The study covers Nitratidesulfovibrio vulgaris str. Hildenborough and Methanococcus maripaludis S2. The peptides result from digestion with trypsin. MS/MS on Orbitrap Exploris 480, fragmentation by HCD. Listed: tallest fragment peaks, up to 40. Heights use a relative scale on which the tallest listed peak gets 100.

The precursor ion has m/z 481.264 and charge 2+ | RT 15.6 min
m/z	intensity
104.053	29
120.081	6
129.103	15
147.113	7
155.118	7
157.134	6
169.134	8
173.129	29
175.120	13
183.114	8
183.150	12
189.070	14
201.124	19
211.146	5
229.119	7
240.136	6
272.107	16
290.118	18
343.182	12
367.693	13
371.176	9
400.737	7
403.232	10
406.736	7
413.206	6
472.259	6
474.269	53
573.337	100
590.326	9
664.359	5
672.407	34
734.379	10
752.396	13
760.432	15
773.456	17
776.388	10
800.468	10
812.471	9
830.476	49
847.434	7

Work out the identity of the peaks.
104.053 = immonium M | 173.129 = TV-CO internal | 175.120 = y1+ | 183.114 = TV-H2O internal | 189.070 = b2+ | 201.124 = TV internal | 229.119 = VE internal | 272.107 = b3-H2O+ | 290.118 = b3+ | 371.176 = b4-H2O+ | 403.232 = y3+ | 406.736 = y8-H2O++ | 472.259 = precursor-H2O++ | 474.269 = y4+ | 573.337 = y5+ | 672.407 = y6+ | 773.456 = y7+ | 812.471 = y8-H2O+ | 830.476 = y8+

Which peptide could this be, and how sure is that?
MGTVVAVER
Match probability: 99%
Other candidates: none

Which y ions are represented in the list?
y1, y3, y4, y5, y6, y7 and y8.

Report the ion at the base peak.
The m/z 573.337 peak is y5+, meaning the last 5 residues (VAVER), charge 1+.